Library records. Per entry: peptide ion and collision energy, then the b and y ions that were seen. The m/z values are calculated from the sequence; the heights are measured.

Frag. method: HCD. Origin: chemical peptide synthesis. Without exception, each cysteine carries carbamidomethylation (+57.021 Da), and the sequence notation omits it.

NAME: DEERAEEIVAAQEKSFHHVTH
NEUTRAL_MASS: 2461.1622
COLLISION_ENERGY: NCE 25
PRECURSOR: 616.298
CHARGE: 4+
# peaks
[156.08,0.15] (y1)
[247.13,0.05] (y4 2+)
[257.12,0.05] (y2)
[430.18,0.10] (b7 2+)
[440.89,0.05] (y11 3+)
[464.57,0.20] (y12 3+)
[486.72,0.15] (b8 2+)
[493.25,0.05] (y4)
[497.59,0.25] (y13 3+)
[535.28,0.10] (y14 3+)
[536.25,0.15] (b9 2+)
[571.77,0.10] (b10 2+)
[625.31,0.15] (y10 2+)
[660.83,0.45] (y11 2+)
[696.34,1.00] (y12 2+)
[740.04,0.10] (y19 3+)
[745.88,0.50] (y13 2+)
[769.70,0.05] (b20 3+)
[802.42,0.05] (y14 2+)
[859.34,0.40] (b7)
[972.43,0.35] (b8)
[1071.50,0.05] (b9)

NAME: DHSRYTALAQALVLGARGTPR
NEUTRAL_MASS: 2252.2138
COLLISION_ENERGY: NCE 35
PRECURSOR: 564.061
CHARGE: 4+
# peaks
[175.12,0.52] (y1)
[248.62,0.03] (b4 2+)
[253.09,0.37] (b2)
[272.17,0.08] (y2)
[329.19,0.01] (y6 2+)
[330.15,0.03] (b5 2+)
[339.17,0.01] (b9 3+)
[357.70,0.12] (y7 2+)
[380.67,0.23] (b6 2+)
[413.58,0.02] (y12 3+)
[414.25,0.26] (y8 2+)
[416.19,0.63] (b7 2+)
[430.24,0.06] (y4)
[443.23,0.02] (b12 3+)
[463.78,0.33] (y9 2+)
[472.73,0.36] (b8 2+)
[476.25,0.02] (b13 3+)
[508.25,0.23] (b9 2+)
[520.32,0.64] (y10 2+)
[555.84,1.00] (y11 2+)
[556.63,0.31] (b16 3+)
[572.28,0.12] (b10 2+)
[586.34,0.02] (y5)
[607.80,0.10] (b11 2+)
[619.87,0.74] (y12 2+)
[638.71,0.02] (y18 3+)
[655.39,0.63] (y13 2+)
[667.72,0.29] (y19 3+)
[711.93,0.11] (y14 2+)
[714.40,0.06] (y7)
[747.45,0.05] (y15 2+)
[831.37,0.19] (b7)
[834.45,0.22] (b16 2+)
[944.46,0.10] (b8)
[1015.50,0.07] (b9)

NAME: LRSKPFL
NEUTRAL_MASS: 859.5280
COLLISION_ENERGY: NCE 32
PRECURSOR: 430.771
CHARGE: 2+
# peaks
[132.10,0.09] (y1)
[243.16,0.05] (b4 2+)
[270.19,0.10] (b2)
[279.17,0.15] (y2)
[291.69,0.44] (b5 2+)
[357.22,0.06] (b3)
[365.22,0.42] (b6 2+)
[374.23,0.55] (y6 2+)
[376.22,0.16] (y3)
[485.32,1.00] (b4)
[582.37,0.05] (b5)
[591.35,0.03] (y5)
[729.44,0.13] (b6)
[747.45,0.14] (y6)